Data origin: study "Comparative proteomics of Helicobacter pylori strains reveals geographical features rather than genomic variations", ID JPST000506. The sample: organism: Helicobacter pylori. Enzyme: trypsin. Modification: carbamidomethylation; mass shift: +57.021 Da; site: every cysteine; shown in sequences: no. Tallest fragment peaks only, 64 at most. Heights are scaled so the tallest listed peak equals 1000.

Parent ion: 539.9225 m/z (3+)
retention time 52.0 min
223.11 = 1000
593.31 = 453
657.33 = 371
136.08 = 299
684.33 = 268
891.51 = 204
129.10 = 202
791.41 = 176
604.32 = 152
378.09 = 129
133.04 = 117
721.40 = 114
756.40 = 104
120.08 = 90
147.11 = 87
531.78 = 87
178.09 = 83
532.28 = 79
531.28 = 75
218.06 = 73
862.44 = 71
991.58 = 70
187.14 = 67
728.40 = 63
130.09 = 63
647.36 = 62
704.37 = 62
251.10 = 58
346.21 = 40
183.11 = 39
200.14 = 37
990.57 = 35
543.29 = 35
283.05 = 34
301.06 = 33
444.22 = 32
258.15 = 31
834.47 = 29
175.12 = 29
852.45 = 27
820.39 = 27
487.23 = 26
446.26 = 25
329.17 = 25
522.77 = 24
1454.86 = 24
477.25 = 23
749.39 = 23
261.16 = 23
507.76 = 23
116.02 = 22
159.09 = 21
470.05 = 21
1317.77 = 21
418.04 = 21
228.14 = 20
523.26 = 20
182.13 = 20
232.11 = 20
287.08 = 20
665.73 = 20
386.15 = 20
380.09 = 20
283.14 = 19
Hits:
  SYCGCVGLKPTYGR, 99%
Mods: only the fixed ones; Elemental formula: C69H108N20O21S2; Theoretical neutral mass: 1616.7439 Da; Protein: Glutamyl-tRNA(Gln) amidotransferase subunit A (gatA, P56114); Precursor neutral mass: 1616.746 Da; Termini: one end was not made by the enzyme; Order not fixed by the main ion series: S1-Y2, G4-C5, P10-G13
Interpreted peaks:
y1 175.12
y5 593.31
y6 721.40
y7 834.47
y8 891.51
y8^2 446.26
y9 990.57
y11^2 604.32
y12^2 684.33
b2 251.10
y6-NH3 704.37
a2 223.11
CG internal 218.06
CGC internal 378.09
C(cam) immonium 133.04
Y immonium 136.08